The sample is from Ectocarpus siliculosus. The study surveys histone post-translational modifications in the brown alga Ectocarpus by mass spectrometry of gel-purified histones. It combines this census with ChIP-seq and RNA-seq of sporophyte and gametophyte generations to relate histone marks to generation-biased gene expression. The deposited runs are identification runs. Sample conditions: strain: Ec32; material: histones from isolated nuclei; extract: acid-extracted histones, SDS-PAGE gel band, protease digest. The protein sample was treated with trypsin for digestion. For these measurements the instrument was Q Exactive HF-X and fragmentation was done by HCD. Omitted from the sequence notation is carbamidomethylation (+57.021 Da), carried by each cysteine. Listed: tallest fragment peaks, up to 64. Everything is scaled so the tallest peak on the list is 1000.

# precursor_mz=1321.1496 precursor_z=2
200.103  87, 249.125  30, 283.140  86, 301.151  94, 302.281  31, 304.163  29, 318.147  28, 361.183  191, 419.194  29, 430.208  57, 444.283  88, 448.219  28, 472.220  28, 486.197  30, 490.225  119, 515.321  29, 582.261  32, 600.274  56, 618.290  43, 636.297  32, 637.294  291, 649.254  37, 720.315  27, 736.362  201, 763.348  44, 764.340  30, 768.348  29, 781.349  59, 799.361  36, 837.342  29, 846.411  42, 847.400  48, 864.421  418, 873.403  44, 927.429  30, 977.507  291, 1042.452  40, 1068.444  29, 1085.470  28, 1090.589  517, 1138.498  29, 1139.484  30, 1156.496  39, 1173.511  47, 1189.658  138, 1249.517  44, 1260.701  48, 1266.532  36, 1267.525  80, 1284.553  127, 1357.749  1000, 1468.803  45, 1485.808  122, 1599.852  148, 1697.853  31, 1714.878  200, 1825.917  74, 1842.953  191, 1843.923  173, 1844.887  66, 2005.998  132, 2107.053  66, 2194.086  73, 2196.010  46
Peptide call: AQTFSTYQDNQPAVLIQVFEGER (99%)
Modified residues: none
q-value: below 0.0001
Neutral mass: 2640.285 Da
Stretches of unproven order: A1-Q2, E22-R23
Explained peaks: y12 1357.749, y9 1090.589, y7 864.421, y8 977.507, y5 637.294, y6 736.362, y15 1714.878, y16 1842.953, y3 361.183, y14 1599.852, y10 1189.658, y17 2005.998, b11 1284.553, y13 1485.808, y4 490.225, b3 301.151, b2 200.103, b3-H2O 283.140, b11-NH3 1267.525, y16-NH3 1825.917, y19 2194.086, y18 2107.053, b7-H2O 781.349, b4-H2O 430.208, y11 1260.701, y7-NH3 847.400, b6-H2O 618.290, y7-H2O 846.411, b9 1042.452, b10 1156.496, b7 799.361, b11-H2O 1266.532, b6 636.297, y15-NH3 1697.853, int(QDNQ) 486.197, int(TF) 249.125, b8 927.429, y2 304.163, b4 448.219, y4-H2O 472.220